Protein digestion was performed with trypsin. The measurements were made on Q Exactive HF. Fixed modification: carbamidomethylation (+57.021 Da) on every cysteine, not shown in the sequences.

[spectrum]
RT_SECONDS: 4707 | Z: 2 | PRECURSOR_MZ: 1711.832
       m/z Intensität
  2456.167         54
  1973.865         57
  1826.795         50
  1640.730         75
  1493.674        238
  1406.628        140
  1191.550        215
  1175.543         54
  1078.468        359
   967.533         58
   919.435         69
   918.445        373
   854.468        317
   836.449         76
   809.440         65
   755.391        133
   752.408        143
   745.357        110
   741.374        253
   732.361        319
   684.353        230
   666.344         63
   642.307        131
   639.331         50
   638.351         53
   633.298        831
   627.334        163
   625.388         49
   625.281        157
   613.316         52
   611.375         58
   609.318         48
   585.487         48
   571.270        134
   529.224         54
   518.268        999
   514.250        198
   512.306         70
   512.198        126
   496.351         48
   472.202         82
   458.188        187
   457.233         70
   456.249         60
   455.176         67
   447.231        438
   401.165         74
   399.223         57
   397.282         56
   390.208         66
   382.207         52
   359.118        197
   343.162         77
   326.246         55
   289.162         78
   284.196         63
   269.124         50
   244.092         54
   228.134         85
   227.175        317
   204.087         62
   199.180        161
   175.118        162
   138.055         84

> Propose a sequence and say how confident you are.
ILVQDDLGLPNGLTFDAFSSQLCWVDAGTNR
How sure: 0.98
Other candidates: none in contention

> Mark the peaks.
y1 at 175.12 | a2 at 199.18 | b2 at 227.18 | internal-VQ at 228.13 | internal-QD at 244.09 | internal-PNG at 269.12 | internal-LGL at 284.20 | y2 at 289.16 | b3 at 326.25 | internal-VQD at 343.16 | internal-QDD at 359.12 | internal-GLPN at 382.21 | y3 at 390.21 | internal-DLGL at 399.22 | internal-DDLG at 401.17 | y4 at 447.23 | internal-VQDD at 458.19 | internal-QDDL at 472.20 | y5 at 518.27 | y6 at 633.30 | b6-H2O at 666.34 | b6 at 684.35 | y7 at 732.36 | b8-H2O at 836.45 | b8 at 854.47 | y8 at 918.45 | b9 at 967.53 | y9 at 1078.47 | y10 at 1191.55 | y12 at 1406.63 | y13 at 1493.67 | y14 at 1640.73 | y16 at 1826.80 | y17 at 1973.87 | y22 at 2456.17

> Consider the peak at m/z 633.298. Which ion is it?
The ion observed at m/z 633.298 is y6. It represents the last 6 residues (DAGTNR), charge 1+.